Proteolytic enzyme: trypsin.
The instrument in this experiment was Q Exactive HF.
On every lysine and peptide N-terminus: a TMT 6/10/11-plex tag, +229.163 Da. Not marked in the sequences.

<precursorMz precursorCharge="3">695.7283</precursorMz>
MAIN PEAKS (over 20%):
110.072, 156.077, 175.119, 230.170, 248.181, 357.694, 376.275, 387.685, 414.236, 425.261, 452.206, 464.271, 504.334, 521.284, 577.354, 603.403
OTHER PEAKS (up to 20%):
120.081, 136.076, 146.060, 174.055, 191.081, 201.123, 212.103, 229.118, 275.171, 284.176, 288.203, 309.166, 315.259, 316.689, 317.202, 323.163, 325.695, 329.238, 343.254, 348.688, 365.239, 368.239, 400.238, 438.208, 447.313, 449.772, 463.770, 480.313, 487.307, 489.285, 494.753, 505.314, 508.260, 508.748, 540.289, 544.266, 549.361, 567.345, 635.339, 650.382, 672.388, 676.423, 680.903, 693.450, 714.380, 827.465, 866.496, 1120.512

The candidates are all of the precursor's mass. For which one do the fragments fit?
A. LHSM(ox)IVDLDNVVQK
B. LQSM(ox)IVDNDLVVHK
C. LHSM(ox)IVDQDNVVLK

A, which is LHSM(ox)IVDLDNVVQK. Count of matched b and y ions: 14 for A, 2 for B and 11 for C.

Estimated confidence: 0.99
Fragment ions: y1 at 376.275; y2 at 504.334; y3 at 603.403; b1 at 343.254; b2 at 480.313; b3 at 567.345; b3++ at 284.176; b4 at 714.380; b4++ at 357.694; b5 at 827.465; b5++ at 414.236; b6++ at 463.770; b7++ at 521.284; b9++ at 635.339; y2-NH3 at 487.307; b3-H2O++ at 275.171; b4-CH4SO at 650.382; b4-H2O++ at 348.688; a1 at 315.259; Imm-H at 110.072; cleaved tag at 230.170